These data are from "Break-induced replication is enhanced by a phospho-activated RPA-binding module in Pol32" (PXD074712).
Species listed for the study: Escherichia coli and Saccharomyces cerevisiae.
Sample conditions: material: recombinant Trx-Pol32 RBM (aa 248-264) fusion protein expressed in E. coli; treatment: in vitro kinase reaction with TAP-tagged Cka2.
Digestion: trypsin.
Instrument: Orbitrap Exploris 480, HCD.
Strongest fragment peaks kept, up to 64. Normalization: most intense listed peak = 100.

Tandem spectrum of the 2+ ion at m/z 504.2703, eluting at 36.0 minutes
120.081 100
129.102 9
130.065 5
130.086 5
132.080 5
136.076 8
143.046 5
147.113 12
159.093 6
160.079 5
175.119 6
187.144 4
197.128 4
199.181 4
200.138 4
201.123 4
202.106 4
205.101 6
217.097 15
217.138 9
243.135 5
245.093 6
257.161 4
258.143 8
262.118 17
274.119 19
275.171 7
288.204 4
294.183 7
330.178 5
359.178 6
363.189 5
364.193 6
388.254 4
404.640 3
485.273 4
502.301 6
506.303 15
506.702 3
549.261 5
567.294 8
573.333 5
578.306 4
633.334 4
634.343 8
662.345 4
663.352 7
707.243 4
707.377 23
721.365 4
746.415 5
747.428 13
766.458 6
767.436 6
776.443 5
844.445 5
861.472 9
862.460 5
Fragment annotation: 120.081 = imm. F, 129.102 = y1-H2O, 130.086 = y1-NH3, 147.113 = y1, 243.135 = y4-NH3++, 245.093 = b2-NH3, 257.161 = y2-H2O, 258.143 = y2-NH3, 262.118 = b2, 275.171 = y2, 388.254 = y3, 485.273 = y4-NH3, 502.301 = y4, 633.334 = y5, 746.415 = y6
Candidate: FNLMNLQK (99%)
Chemical formula: C45H74N12O12S
Precursor mass error: -0.9 ppm
Explained intensity: 40%
Backbone bonds with an ion: 6 of 7
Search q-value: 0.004
Source protein: Casein kinase II subunit beta' (CKB2, P38930)
Location: 63-70
Stretches of unproven order: F1-N2